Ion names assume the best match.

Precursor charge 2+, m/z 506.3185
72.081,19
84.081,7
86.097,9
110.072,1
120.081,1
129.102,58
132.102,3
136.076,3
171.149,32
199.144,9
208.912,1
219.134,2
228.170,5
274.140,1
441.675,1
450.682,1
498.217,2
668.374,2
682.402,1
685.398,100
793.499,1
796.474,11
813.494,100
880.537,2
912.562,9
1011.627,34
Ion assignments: y1 +L = 132.102; y2 +S = 219.134; y6 = 685.398; y7 +K = 813.494; y8 +V = 912.562; b2 +VV = 199.144; b7 = 793.499; b8 +S = 880.537; y6-NH3 = 668.374; y7-NH3 = 796.474; a2 = 171.149; precursor = 1011.627; VK internal = 228.170; imm(V) = 72.081; imm(K-NH3) = 84.081; imm(L/I) = 86.097
Match: VVKPRVNSL - 99%
Mods: none
Molecular formula: C45H82N14O12
Theoretical neutral mass: 1010.6237 Da
Error: -1.2 ppm
Bonds covered: 5 of 8
Precursor neutral mass: 1010.622 Da
Residues whose order the peaks leave open: P4-N7

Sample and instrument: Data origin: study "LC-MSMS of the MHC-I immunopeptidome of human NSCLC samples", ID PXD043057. The sample material stems from Homo sapiens. Enzyme field: none; sample not digested. Instrument used: orbitrap.